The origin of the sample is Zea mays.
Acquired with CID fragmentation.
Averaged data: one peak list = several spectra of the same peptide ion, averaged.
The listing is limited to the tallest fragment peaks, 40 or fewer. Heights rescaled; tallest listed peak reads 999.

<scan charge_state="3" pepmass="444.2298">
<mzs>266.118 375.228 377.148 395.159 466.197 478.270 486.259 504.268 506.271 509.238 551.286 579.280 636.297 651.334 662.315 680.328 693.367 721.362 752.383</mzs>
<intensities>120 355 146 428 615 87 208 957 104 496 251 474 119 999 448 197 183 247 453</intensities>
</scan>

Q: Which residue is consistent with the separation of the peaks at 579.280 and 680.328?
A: The residue mass of threonine (T) is 101.048, which matches the gap of 101.048.

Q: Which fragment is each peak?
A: 266.118 [b2], 375.228 [y3], 377.148 [b3-H2O], 395.159 [b3], 466.197 [b4], 486.259 [y4-H2O], 504.268 [y4], 551.286 [a5], 579.280 [b5], 651.334 [y5], 662.315 [b6-H2O], 680.328 [b6], 752.383 [y6]

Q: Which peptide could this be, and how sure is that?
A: HQEALTFEVTR, firm

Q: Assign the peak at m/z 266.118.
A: m/z: 266.118 | Ion: b2 | Description: the first 2 residues (HQ), charge 1+

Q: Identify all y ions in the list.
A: y3, y4, y5 and y6.

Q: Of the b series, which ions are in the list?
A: b2, b3, b4, b5 and b6.